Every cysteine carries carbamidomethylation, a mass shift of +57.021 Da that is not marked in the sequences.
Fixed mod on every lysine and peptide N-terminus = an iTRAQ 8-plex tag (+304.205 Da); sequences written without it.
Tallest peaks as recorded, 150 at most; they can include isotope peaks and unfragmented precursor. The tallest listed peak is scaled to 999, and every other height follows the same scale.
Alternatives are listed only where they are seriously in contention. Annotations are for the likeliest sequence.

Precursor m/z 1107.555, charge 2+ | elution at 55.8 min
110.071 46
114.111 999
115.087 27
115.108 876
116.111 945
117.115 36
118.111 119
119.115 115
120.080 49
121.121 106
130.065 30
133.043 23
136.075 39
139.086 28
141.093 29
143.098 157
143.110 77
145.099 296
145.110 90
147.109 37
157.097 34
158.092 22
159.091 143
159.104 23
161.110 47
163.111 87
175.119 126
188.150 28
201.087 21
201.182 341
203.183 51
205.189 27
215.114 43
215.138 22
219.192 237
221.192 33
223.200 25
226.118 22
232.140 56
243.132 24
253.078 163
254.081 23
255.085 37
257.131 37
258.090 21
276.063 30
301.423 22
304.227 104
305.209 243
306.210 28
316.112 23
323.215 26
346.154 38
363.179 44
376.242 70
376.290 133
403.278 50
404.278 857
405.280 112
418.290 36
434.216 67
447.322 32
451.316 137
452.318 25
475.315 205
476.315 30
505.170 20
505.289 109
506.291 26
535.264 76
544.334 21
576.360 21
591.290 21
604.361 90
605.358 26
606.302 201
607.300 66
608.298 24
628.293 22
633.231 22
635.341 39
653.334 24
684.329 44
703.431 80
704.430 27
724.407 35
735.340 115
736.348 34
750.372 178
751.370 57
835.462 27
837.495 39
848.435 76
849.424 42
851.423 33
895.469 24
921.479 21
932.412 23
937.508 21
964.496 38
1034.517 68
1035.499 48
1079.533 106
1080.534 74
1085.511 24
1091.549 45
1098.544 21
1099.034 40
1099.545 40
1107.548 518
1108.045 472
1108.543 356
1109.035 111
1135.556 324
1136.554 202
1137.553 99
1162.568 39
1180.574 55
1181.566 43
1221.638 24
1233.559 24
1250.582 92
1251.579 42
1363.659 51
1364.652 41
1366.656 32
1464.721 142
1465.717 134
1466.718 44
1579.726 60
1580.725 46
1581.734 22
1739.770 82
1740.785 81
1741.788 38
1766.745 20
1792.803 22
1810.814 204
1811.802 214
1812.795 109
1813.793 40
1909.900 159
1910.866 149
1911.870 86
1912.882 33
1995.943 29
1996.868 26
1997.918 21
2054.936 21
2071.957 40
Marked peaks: y1 175.119; y2 232.140; y3 363.179; y4 434.216; y5 535.264; y6 606.302; y7 735.340; y8 848.435; y9 1034.517; y10 1135.556; y11 1250.582; y12 1363.659; y13 1464.721; y14 1579.726; y15 1739.770; y16 1810.814; b1 404.278; b2 475.315; b3 635.341; b4 750.372; b5 851.423; b6 964.496; b7 1079.533; b8 1180.574; b9 1366.656; y1-17 158.092; y2-17 215.114; y3-17 346.154; y11-17 1233.559; y16-18 1792.803; b8-18 1162.568; a1 376.290; a2 447.322; prec-18^2 1098.544; prec-17^2 1099.034; prec^2 1107.548; internal EA 201.087; internal TL 215.138; internal IE 243.132; internal CD 276.063; Imm-C(cam) 133.043; Imm-W 159.091; intact tag 305.209; tag reporter 114.111; tag reporter 115.108; tag reporter 116.111; tag reporter 117.115; tag reporter 118.111; tag reporter 119.115; tag reporter 121.121; intact tag iso1 306.210; b1 iso1 405.280; b2 iso1 476.315; y6 iso1 607.300; y6 iso2 608.298; y7 iso1 736.348; b4 iso1 751.370; b7 iso1 1080.534; prec-17^2 iso1 1099.545; prec^2 iso1 1108.045; prec^2 iso2 1108.543; prec^2 iso3 1109.035; y10 iso1 1136.554; y10 iso2 1137.553; y11 iso1 1251.579; y12 iso1 1364.652; y13 iso1 1465.717; y13 iso2 1466.718; y14 iso1 1580.725; y14 iso2 1581.734; y15 iso1 1740.785; y15 iso2 1741.788; y16 iso1 1811.802; y16 iso2 1812.795; y16 iso3 1813.793
Sequences that fit: {"VACDTLDTWIEATAMGR": "90%"}
Elemental formula: C87[13C]7H152N25[15N]O31S2
Share of listed intensity explained: 71%
Bonds covered: 16 of 16
Protein's organism: Penaeus vannamei
Stretches of unproven order: none

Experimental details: Sampled organism(s): Penaeus vannamei. The sample: material: hepatopancreas; treatment: white spot syndrome virus infection; time: 12 h post infection. Proteolysis was carried out with trypsin. Run on Q Exactive HF.